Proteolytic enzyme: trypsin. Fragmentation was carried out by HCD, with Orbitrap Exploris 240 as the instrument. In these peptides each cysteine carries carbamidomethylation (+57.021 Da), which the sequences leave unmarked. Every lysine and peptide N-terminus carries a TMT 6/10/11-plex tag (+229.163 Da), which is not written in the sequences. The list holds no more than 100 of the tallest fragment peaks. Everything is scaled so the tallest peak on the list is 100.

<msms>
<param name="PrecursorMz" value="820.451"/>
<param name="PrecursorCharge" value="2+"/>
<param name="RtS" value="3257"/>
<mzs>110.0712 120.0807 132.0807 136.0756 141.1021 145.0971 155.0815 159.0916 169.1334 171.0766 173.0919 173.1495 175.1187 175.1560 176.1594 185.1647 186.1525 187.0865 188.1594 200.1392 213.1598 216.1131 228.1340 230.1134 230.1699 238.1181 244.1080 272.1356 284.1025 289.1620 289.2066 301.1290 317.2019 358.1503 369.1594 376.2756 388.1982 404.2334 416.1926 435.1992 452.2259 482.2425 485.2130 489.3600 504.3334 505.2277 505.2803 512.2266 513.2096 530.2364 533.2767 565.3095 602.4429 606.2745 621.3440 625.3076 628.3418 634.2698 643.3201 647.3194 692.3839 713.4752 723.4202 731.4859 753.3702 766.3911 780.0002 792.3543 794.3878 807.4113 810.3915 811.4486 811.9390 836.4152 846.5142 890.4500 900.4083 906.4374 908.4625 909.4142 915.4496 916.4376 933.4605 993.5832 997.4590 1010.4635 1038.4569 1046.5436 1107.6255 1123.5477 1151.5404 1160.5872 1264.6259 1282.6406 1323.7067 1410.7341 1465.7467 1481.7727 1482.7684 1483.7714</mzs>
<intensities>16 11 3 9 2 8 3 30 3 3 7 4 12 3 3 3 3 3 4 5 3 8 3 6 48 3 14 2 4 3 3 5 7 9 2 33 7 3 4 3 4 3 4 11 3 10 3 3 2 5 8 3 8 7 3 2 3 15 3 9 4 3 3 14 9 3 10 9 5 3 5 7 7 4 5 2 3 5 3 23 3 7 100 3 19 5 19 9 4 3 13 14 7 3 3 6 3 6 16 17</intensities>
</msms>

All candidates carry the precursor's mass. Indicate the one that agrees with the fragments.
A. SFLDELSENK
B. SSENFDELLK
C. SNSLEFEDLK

Chosen: B (SSENFDELLK). Series b and y, matched ions: 5 for A, 17 for B and 7 for C.

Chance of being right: 99%
Ions assigned: 376.2756 is y1, 489.3600 is y2, 602.4429 is y3, 731.4859 is y4, 846.5142 is y5, 993.5832 is y6, 1107.6255 is y7, 1323.7067 is y9, 317.2019 is b1, 404.2334 is b2, 533.2767 is b3, 647.3194 is b4, 794.3878 is b5, 909.4142 is b6, 1038.4569 is b7, 1151.5404 is b8, 1264.6259 is b9, 713.4752 is y4-H2O, 289.2066 is a1, 505.2803 is a3, 766.3911 is a5, 1010.4635 is a7, 1123.5477 is a8, 811.4486 is prec-H2O 2+, 811.9390 is prec-NH3 2+, 505.2277 is int FDEL, 120.0807 is immonium F, 230.1699 is whole tag